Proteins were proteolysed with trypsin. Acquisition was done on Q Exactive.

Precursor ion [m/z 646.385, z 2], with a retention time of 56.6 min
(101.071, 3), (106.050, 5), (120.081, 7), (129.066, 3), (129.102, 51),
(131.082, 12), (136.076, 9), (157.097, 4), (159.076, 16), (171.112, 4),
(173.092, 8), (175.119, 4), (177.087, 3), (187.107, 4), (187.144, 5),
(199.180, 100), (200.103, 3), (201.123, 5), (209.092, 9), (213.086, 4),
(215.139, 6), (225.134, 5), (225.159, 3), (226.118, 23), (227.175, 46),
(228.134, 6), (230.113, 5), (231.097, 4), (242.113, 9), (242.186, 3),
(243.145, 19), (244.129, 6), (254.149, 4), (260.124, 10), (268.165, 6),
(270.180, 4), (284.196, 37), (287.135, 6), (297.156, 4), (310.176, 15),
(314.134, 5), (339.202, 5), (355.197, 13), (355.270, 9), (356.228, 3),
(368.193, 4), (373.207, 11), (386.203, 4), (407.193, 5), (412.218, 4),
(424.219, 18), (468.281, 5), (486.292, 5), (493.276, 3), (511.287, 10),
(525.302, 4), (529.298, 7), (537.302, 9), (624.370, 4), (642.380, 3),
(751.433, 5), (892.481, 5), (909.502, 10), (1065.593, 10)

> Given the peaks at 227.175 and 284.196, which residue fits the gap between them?
It works out to 57.021, which fits glycine (G) (residue mass 57.021).

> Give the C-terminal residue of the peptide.
Residue: tyrosine (Y).

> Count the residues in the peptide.
12 residues long.

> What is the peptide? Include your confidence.
LLGVSATLINKY
Posterior probability: 0.99

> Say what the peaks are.
y2 310.176
y3 424.219
y4 537.302
y6 751.433
y8 909.502
y10 1065.593
b2 227.175
b3 284.196
b7 642.380
y3-NH3 407.193
y8-NH3 892.481
b7-H2O 624.370
a2 199.180
internal GV-CO 129.102
internal SA-CO 131.082
internal GV 157.097
internal SA 159.076
internal LG 171.112
internal AT 173.092
internal VS 187.107
internal TL-CO 187.144
internal TL 215.139
internal GVS-H2O 226.118
internal IN 228.134
internal SAT-H2O 242.113
internal NK 243.145
internal GVS 244.129
internal SAT 260.124
internal LGV 270.180
internal INK 356.228
internal SATL 373.207
Y immonium 136.076

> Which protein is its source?
Uncharacterized protein (Synpcc7942_0013, Q31SC4), residues 53 to 64.